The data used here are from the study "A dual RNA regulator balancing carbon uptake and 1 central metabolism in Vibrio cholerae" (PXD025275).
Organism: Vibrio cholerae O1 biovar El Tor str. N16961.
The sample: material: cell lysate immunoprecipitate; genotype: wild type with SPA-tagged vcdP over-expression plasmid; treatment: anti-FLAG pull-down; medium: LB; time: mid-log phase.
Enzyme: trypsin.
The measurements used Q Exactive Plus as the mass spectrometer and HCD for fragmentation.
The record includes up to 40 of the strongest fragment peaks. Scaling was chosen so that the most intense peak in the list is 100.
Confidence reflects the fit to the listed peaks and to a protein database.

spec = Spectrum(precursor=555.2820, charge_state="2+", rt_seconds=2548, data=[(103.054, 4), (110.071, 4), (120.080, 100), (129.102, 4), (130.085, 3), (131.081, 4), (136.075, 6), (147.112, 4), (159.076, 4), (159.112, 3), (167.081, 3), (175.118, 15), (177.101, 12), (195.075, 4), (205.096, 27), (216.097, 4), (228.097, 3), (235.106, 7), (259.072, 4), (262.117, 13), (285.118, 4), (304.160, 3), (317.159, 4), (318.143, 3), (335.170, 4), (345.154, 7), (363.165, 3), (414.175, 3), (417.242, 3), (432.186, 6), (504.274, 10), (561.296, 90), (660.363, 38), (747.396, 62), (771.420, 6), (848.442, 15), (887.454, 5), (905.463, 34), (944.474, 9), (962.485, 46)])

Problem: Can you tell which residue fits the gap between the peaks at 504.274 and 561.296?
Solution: Delta = 57.022; match: glycine (G) (residue mass 57.021).

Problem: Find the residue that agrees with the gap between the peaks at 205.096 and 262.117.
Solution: The residue matching the gap of 57.021 is glycine (G), residue mass 57.021.

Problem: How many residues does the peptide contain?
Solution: Length: 11 residues.

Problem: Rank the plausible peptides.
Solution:
* FGGTSVGSIER, 0.99

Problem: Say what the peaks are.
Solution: {"120.080": "F immonium", "131.081": "internal GT-CO", "159.076": "internal GT", "175.118": "y1", "177.101": "a2", "205.096": "b2", "216.097": "internal GGT", "262.117": "b3", "304.160": "y2", "335.170": "a4", "345.154": "b4-H2O", "363.165": "b4", "417.242": "y3", "432.186": "b5-H2O", "504.274": "y4", "561.296": "y5", "660.363": "y6", "747.396": "y7", "848.442": "y8", "887.454": "y9-H2O", "905.463": "y9", "944.474": "y10-H2O", "962.485": "y10"}

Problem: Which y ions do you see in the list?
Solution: y1, y2, y3, y4, y5, y6, y7, y8, y9 and y10.

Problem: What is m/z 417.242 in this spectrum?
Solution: The m/z 417.242 peak is y3, meaning the last 3 residues (IER), charge 1+.

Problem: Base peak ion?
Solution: You are looking at F immonium at m/z 120.080, which corresponds to the immonium ion of phenylalanine.

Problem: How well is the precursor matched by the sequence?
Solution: Taking 555.2829 as the calculated m/z, the error equals -1.7 ppm.